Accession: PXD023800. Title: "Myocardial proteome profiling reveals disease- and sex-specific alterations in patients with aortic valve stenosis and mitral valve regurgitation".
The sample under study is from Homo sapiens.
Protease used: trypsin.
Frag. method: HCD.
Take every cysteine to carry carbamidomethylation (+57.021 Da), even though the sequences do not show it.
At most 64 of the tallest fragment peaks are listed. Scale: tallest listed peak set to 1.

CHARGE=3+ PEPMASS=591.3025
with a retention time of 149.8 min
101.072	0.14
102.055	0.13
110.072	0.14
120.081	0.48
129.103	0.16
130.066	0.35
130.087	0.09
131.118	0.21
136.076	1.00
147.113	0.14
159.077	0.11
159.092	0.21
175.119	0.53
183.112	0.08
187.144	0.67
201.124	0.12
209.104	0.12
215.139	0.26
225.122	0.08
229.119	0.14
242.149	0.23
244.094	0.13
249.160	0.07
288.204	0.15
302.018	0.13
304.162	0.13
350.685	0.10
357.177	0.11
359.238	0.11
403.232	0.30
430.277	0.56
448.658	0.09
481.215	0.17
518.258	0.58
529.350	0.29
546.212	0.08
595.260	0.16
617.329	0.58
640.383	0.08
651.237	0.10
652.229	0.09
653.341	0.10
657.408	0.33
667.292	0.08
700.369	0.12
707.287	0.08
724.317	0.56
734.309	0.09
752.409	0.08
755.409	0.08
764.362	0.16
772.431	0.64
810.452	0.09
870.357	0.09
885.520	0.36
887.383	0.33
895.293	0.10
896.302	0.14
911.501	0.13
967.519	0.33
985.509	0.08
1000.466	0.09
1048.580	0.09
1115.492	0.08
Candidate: HATGNWGYLDQVAALR
Reliability: 99%
Modifications: none | Chemical formula: C79H118N24O23 | Precursor mass error: +3.1 ppm | Matched intensity: 53% | Protein's organism: Homo sapiens | Measured neutral mass: 1770.886 Da
Peak annotations: {"136.076": "immonium Y", "772.431": "y7", "430.277": "y4", "724.317": "b7", "175.119": "y1", "885.520": "y8", "887.383": "b8", "657.408": "y6", "529.350": "y5", "242.149": "internal VAA", "159.092": "immonium W", "481.215": "b5", "288.204": "y2", "101.072": "immonium Q", "229.119": "internal LD", "110.072": "immonium H", "244.094": "internal DQ", "209.104": "b2", "201.124": "internal LD-CO", "359.238": "y3", "357.177": "internal LDQ", "159.077": "internal TG", "1048.580": "y9", "870.357": "b8-NH3", "1000.466": "b9", "640.383": "y6-NH3", "1115.492": "b10", "667.292": "b6", "755.409": "y7-NH3", "707.287": "b7-NH3"}